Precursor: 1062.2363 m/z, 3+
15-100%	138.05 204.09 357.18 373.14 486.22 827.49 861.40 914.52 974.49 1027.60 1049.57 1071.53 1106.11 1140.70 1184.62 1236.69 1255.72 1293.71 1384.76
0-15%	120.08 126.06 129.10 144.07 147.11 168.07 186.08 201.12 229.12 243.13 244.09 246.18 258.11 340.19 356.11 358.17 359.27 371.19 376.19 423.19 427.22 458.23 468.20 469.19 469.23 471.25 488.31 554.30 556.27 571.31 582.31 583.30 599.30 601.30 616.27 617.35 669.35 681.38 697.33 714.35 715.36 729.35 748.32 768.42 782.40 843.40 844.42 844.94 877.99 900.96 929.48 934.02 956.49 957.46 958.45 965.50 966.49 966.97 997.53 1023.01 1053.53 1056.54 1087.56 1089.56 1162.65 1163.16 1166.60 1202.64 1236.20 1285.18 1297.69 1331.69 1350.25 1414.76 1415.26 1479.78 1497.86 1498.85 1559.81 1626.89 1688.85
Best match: LDQELDFILSQQKELEDLLSPLEELVK
P(correct): 99%
PTMs: none; Monoisotopic mass: 3183.6802 Da; Precursor mass error: +2.1 ppm; Matched intensity: 70%; Bond coverage: 22 of 26; Source protein: Nuclear pore glycoprotein p62 (NUP62, P37198); Protein positions: 389-415; Stretches of unproven order: L1-D2, S10-Q12, P21-L22
Peaks accounted for: {"120.08": "imm F", "129.10": "y1-H2O", "147.11": "y1", "201.12": "a2", "229.12": "b2", "243.13": "int(EL)", "244.09": "int(DQ)", "246.18": "y2", "258.11": "int(QE)", "340.19": "int(PLE)", "357.18": "b3", "359.27": "y3", "371.19": "int(QEL)", "373.14": "int(DQE)", "376.19": "int(LDF)", "427.22": "int(SPLE)", "458.23": "a4", "468.20": "b4-H2O", "469.19": "b4-NH3", "469.23": "int(PLEE)", "471.25": "int(LEDL)", "486.22": "b4", "488.31": "y4", "571.31": "a5", "582.31": "int(PLEEL)", "599.30": "b5", "617.35": "y5", "681.38": "int(PLEELV)", "827.49": "y7", "843.40": "b7-H2O", "844.42": "b14(2+)", "861.40": "b7", "877.99": "y15(2+)", "900.96": "b15(2+)", "914.52": "y8", "956.49": "b8-H2O", "957.46": "b8-NH3", "965.50": "b16(2+)", "974.49": "b8", "997.53": "y17-NH3(2+)", "1023.01": "b17(2+)", "1027.60": "y9", "1049.57": "y18(2+)", "1087.56": "b9", "1106.11": "y19(2+)", "1140.70": "y10", "1162.65": "y20(2+)", "1236.20": "y21(2+)", "1255.72": "y11", "1285.18": "y22-NH3(2+)", "1293.71": "y22(2+)", "1350.25": "y23(2+)", "1384.76": "y12", "1414.76": "y24(2+)", "1415.26": "y24(2+) iso1", "1497.86": "y13", "1626.89": "y14"}

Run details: The sample under study is from Homo sapiens. Proteins were subjected to digestion with trypsin. Fragmentation = HCD.